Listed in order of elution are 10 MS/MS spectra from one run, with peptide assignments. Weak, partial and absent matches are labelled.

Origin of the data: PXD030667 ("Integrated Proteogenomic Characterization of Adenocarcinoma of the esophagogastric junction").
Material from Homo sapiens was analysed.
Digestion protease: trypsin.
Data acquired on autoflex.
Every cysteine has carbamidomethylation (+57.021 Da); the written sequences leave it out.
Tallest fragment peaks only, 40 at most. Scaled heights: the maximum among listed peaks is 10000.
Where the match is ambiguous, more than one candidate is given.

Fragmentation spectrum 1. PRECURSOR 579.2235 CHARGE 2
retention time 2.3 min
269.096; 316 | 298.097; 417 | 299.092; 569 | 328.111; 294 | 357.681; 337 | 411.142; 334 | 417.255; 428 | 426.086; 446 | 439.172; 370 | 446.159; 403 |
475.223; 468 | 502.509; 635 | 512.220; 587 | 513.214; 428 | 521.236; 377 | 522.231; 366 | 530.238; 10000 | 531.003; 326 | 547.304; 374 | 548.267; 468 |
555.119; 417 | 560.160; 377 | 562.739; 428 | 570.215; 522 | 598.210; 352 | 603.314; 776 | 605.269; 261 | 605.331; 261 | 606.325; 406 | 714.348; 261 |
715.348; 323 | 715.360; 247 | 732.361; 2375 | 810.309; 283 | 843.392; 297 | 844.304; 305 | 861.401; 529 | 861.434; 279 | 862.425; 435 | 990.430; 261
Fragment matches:
- y4, 417.26
- y6 +GE, 603.31
- y7 +E, 732.36
- y8 +E, 861.40
- y9 +E, 990.43
- b3 +S(ph)EE, 426.09
- b4 +E, 555.12
- y7-H2O, 714.35
- y7-NH3, 715.35
- y7-H2O²⁺, 357.68
- y8-H2O, 843.39
- b3-H3PO4, 328.11
- precursor-H3PO4²⁺, 530.24
- precursor-H2O²⁺, 570.22
Possible identities: {"S(ph)EEEGEGGRK": "firm"}

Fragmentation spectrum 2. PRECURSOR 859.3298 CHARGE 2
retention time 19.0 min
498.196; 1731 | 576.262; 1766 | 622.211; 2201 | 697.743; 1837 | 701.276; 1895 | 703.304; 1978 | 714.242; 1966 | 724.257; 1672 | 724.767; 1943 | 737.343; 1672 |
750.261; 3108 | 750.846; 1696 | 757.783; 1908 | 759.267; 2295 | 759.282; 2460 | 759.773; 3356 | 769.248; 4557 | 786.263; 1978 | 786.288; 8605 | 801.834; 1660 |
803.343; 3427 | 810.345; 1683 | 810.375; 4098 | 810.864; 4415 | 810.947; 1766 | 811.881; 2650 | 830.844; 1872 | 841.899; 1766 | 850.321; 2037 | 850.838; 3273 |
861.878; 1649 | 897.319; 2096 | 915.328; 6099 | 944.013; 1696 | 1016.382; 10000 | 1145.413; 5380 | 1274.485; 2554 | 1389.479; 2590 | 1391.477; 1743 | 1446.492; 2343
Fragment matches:
- y4, 498.20
- y6 +CQ, 786.29
- y7 +E, 915.33
- y8 +T, 1016.38
- y9 +E, 1145.41
- y10 +E, 1274.49
- y11 +D, 1389.48
- y12 +G, 1446.49
- y13²⁺ +A, 759.28
- b8, 803.34
- y6-NH3, 769.25
- y7-H2O, 897.32
- y13-H2O²⁺, 750.26
- precursor-H3PO4²⁺, 810.35
- precursor-H2O²⁺, 850.32
- precursor-NH3²⁺, 850.84
Possible identities: {"SLAGDEETECQSS(ph)PK": "fair", "SLAGDEETECQS(ph)SPK": "speculative"}

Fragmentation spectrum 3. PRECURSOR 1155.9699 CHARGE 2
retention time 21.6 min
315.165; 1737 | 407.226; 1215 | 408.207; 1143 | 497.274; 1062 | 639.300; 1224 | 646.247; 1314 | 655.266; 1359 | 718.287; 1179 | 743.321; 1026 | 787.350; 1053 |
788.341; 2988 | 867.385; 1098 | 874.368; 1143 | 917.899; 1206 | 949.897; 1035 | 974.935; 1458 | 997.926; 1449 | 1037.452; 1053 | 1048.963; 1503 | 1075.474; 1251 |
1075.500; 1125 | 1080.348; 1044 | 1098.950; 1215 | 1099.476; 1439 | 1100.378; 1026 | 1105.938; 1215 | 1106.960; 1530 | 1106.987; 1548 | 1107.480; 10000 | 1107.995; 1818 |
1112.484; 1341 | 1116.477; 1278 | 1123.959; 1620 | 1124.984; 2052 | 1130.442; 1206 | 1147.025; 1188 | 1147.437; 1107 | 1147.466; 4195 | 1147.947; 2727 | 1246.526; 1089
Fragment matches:
- y4, 408.21
- y7 +SGS, 639.30
- y21²⁺, 1098.95
- b3 +NSL, 315.17
- y19-H3PO4²⁺, 949.90
- b5-H2O, 497.27
- precursor-H3PO4²⁺, 1106.99
- precursor-NH3²⁺, 1147.47
Possible identities: {"NSLVTGGEDDRM(ox)S(ph)VN(deam)SGSSSSK": "tentative", "NSLVTGGEDDRM(ox)S(ph)VNSGSSSSK with an M+1 precursor": "speculative"}

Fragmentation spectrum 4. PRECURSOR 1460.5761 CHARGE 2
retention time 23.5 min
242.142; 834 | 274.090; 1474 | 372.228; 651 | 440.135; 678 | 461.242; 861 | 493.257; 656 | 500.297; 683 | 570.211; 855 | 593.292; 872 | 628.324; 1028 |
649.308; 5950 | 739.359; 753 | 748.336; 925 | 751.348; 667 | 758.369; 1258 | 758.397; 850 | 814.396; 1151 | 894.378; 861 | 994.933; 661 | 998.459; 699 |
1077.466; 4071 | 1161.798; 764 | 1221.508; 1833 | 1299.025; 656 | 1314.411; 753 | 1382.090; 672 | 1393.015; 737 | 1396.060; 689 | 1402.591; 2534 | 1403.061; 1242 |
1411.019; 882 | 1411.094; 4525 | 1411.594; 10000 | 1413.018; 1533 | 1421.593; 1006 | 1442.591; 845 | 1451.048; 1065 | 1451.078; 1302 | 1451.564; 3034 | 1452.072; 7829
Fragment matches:
- y4, 461.24
- y6 +GM, 649.31
- y10, 1077.47
- y12 +GS, 1221.51
- b5, 628.32
- b7 +EG, 814.40
- b6-H2O, 739.36
- b10-NH3, 998.46
- precursor-H3PO4²⁺, 1411.09
- precursor-H2O²⁺, 1451.08
- precursor-NH3²⁺, 1451.56
- precursor-H3PO4²⁺+i, 1411.59
- precursor-NH3²⁺+i, 1452.07
Possible identities: {"EKLQEEGGGSDEEET(ph)GSPSEDGMQSAR with an M+1 precursor": "speculative", "EKLQEEGGGS(ph)DEEETGSPSEDGMQSAR with an M+1 precursor": "speculative"}

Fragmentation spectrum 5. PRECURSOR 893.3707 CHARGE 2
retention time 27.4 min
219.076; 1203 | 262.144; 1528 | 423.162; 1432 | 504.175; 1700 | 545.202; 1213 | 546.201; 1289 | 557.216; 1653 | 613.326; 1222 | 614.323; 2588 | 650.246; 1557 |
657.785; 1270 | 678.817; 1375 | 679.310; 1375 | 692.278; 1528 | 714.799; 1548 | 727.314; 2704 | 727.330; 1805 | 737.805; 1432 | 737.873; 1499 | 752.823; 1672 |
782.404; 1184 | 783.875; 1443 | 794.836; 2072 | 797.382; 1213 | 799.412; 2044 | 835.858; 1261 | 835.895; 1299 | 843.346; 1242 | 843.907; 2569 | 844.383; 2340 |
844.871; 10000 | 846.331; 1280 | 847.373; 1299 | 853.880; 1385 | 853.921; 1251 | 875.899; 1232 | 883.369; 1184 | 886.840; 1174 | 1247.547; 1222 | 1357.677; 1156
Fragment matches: nothing assigned
Possible identities: no confident match

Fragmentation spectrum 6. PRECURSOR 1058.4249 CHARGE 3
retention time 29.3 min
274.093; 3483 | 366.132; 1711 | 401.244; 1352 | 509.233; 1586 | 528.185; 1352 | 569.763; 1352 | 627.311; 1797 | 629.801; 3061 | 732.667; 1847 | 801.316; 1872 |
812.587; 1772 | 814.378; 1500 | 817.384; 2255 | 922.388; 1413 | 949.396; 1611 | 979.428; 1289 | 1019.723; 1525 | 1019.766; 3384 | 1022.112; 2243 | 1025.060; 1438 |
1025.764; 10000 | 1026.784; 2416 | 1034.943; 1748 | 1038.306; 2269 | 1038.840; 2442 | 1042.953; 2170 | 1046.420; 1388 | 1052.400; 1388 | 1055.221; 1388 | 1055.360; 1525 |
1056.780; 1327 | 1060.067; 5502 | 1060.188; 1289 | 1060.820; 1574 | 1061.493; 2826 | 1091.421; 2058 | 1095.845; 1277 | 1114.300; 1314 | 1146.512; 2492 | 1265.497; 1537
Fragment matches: nothing assigned
Possible identities: not identified

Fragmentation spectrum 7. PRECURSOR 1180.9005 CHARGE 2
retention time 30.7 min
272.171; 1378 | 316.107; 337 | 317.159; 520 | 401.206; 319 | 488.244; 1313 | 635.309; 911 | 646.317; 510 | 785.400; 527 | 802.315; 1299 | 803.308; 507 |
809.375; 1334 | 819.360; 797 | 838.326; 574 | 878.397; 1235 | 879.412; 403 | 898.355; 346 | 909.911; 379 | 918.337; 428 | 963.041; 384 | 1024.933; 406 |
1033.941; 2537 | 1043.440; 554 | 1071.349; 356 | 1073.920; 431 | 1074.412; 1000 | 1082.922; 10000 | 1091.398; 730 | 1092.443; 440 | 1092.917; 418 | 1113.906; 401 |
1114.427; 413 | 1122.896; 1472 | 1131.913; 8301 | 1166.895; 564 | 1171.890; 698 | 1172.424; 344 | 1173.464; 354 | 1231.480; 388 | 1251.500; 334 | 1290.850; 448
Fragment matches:
- y2 +PR, 272.17
- y4 +SE, 488.24
- y5 +F, 635.31
- y6 +S(ph), 802.32
- b6, 646.32
- b7 +Y, 809.38
- b9 +S(ph)D, 1091.40
- y7-H3PO4, 819.36
- y10-H3PO4, 1172.42
- b8-H3PO4, 878.40
- b11-H3PO4, 1231.48
- precursor-H3PO4²⁺, 1131.91
- precursor-H2O²⁺, 1171.89
Possible identities: {"LSSSDRYS(ph)DAS(ph)DDS(ph)FSEPR": "good"}

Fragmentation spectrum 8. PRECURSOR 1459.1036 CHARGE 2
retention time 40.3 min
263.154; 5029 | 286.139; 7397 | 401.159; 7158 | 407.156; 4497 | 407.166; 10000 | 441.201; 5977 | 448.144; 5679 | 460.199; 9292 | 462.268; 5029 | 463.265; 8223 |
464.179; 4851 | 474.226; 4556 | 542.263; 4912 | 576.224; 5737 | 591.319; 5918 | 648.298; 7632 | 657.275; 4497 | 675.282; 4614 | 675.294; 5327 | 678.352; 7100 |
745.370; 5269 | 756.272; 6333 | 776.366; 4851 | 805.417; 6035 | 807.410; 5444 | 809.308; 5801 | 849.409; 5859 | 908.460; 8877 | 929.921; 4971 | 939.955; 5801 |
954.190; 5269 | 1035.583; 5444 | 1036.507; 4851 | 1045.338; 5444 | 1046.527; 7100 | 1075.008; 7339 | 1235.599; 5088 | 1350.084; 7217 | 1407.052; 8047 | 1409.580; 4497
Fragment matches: nothing assigned
Possible identities: none found

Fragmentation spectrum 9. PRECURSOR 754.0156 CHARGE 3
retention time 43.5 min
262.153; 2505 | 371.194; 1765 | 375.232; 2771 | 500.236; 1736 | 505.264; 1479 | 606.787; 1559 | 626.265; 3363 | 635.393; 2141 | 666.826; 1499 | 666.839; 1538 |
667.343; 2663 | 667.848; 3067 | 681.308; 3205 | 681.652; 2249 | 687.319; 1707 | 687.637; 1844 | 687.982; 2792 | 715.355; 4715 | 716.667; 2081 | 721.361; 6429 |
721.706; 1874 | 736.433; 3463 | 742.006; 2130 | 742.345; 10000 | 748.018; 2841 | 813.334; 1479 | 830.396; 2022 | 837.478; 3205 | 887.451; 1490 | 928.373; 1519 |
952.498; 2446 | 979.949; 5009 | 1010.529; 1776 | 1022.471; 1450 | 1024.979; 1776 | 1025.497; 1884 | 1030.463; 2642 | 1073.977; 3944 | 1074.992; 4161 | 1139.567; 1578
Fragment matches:
- y2 +SR, 262.15
- y3 +L, 375.23
- y5 +LF, 635.39
- y6 +T, 736.43
- y7 +T, 837.48
- y8 +D, 952.50
- y9²⁺ +G, 505.26
- y12²⁺ +PPE, 666.84
- y17²⁺, 979.95
- y18²⁺ +T, 1030.46
- y19²⁺ +S, 1073.98
- b8, 928.37
- b11²⁺ +PPE, 626.27
- b15²⁺, 813.33
- y16-H3PO4²⁺, 887.45
- y19-H3PO4²⁺, 1024.98
- b4-H2O, 371.19
- b5-H2O, 500.24
- b8-H3PO4, 830.40
- precursor-H3PO4³⁺, 721.36
- precursor-H2O³⁺, 748.02
Possible identities: {"ISTSESRS(ph)PPEGDTTLFLSR": "tentative", "ISTSES(ph)RSPPEGDTTLFLSR": "tentative", "ISTS(ph)ESRSPPEGDTTLFLSR": "speculative"}

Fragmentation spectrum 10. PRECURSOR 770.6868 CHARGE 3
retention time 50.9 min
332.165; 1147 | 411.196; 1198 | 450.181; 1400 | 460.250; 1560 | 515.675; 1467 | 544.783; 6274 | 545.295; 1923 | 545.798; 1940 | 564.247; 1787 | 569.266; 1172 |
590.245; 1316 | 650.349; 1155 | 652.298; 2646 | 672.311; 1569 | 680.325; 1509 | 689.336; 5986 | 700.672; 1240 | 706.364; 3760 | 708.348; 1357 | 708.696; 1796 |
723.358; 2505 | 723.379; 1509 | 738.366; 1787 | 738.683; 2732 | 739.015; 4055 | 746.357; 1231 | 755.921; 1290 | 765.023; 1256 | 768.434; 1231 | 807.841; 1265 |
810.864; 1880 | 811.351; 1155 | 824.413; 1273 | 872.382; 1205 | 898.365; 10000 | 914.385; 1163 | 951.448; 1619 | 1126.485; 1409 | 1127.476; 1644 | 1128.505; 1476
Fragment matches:
- y4, 460.25
- y8, 898.37
- y15²⁺, 810.86
- b6, 689.34
- b6-NH3, 672.31
Possible identities: {"FWAANVPPSEALQPSSS(ph)PSTR with an M+1 precursor": "tentative", "FWAANVPPSEALQPSS(ph)SPSTR with an M+1 precursor": "speculative"}